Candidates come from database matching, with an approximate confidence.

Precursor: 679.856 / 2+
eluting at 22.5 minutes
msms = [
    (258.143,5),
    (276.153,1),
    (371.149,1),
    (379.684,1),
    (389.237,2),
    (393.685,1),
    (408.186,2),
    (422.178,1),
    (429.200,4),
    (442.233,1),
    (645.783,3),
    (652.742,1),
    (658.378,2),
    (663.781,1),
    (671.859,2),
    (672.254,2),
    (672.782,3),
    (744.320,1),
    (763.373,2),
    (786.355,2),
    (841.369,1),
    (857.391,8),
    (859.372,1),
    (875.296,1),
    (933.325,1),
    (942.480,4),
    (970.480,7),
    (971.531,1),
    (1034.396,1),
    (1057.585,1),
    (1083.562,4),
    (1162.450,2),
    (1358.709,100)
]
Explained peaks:
- y2 +EK, 276.153
- y3 +I, 389.237
- y9, 971.531
- b7, 786.355
- b7(2+), 393.685
- b8 +A, 857.391
- b8(2+), 429.200
- b9 +L, 970.480
- b10 +I, 1083.562
- y2-H2O, 258.143
- b3-NH3, 371.149
- a9, 942.480
- precursor, 1358.709
Leading candidate: C[Carbamidomethyl]ARPETAALIEK (prob. 85%)
Modifications: carbamidomethylation on C1
Chemical formula: C57H99N17O19S
Theoretical neutral mass: 1357.7024 Da
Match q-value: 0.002
From protein: Pilus assembly ATPase CpaE (cpaE, A0A0H3CAK9)
Protein positions: 133-144
Cleavage: one end was not made by the enzyme

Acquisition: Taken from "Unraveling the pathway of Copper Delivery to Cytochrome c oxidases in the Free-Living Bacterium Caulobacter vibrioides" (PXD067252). Sample species: Caulobacter vibrioides NA1000. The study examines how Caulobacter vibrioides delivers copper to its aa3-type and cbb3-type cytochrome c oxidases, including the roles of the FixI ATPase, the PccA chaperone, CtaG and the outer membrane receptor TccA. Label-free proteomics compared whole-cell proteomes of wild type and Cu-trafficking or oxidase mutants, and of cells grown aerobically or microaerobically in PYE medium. Experimental condition: strain: NA1000; material: whole cells. The peptides result from digestion with trypsin. Measurements were performed with timsTOF Pro as the instrument.